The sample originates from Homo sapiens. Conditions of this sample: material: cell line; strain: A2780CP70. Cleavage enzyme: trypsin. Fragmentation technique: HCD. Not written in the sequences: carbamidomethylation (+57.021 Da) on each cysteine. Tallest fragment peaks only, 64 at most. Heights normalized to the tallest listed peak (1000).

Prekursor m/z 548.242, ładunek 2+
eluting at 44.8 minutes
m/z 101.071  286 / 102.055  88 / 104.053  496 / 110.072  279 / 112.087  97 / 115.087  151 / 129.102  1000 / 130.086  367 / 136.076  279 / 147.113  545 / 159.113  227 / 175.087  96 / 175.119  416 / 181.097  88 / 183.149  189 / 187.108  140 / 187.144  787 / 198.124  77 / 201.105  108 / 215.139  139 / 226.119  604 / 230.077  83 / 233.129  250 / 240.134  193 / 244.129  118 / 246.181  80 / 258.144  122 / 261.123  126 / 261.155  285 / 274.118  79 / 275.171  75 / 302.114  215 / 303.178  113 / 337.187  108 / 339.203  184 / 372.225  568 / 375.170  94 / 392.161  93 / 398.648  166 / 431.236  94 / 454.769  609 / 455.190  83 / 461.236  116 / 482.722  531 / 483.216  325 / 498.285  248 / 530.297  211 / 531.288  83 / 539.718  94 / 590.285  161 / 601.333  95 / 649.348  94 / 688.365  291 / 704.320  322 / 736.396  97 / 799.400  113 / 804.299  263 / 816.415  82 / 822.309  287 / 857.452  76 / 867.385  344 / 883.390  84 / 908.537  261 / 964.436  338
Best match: MPYNEAENK 0.99
Theoretical neutral mass: 1094.4703 Da | Share of listed intensity explained: 34% | Bond coverage: 6 of 8 | Neutral mass: 1094.469 Da
Ion assignments:
  147.11 y1
  261.16 y2
  461.24 y4
  704.32 y6
  867.39 y7
  964.44 y8
  482.72 y8^2
  392.16 b3
  129.10 y1-H2O
  130.09 y1-NH3
  244.13 y2-NH3
  201.11 a2
  102.06 imm E
  104.05 imm M
  136.08 imm Y